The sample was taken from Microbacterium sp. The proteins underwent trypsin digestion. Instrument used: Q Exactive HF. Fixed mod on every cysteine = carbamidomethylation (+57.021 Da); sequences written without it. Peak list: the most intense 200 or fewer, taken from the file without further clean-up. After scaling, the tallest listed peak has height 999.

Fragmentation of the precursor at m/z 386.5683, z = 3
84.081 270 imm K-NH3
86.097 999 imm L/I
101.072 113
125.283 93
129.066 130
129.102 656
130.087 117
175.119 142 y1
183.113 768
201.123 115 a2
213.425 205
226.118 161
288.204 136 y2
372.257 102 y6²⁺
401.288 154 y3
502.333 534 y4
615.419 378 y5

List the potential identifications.
#1 EVADKITIIR (99%)

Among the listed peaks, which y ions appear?
y1, y2, y3, y4, y5 and y6.

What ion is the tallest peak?
m/z 86.097: imm L/I, the immonium ion of leucine or isoleucine.

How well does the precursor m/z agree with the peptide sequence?
Calculation gives m/z 386.5678, hence an error of +1.3 ppm.

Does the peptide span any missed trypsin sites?
1, C-terminal to K5.